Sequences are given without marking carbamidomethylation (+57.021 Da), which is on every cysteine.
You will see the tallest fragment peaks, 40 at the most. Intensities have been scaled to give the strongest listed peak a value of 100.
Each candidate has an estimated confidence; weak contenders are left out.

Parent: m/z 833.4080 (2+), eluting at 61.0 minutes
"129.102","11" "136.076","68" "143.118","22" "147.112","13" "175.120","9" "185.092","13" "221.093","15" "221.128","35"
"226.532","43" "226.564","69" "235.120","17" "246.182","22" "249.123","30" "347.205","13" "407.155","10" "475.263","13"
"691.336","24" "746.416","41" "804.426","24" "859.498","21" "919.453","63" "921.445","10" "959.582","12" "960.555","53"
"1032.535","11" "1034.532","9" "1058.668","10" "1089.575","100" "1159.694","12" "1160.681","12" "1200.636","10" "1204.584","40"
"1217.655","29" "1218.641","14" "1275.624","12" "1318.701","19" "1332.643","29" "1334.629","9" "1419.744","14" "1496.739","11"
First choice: GIYGADGIDLSETAQR (prob. 0.99)
PTMs: none
Molecular formula: C70H112N20O27
Monoisotopic mass: 1664.8006 Da
Intensity explained: 34%
Cleavages seen: 9 of 15
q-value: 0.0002
Source protein: C-1-tetrahydrofolate synthase, cytoplasmic (FOMPIDRAFT_1126251, S8DZW3)
Location: 843-858
Neutral mass: 1664.801 Da
Fragment ions:
  136.076 imm. Y
  143.118 a2
  175.120 y1
  221.093 int. YG
  407.155 int. YGAD
  475.263 y4
  691.336 y6
  804.426 y7
  919.453 y8
  1032.535 y9
  1204.584 y11
  1275.624 y12
  1332.643 y13

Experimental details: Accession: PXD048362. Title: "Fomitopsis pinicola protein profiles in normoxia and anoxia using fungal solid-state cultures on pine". Biological source: Fomitopsis pinicola. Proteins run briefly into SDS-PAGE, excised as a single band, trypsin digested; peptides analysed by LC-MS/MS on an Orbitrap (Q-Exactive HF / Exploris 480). Proteolytic enzyme: trypsin. Instrument of acquisition: Orbitrap Exploris 480.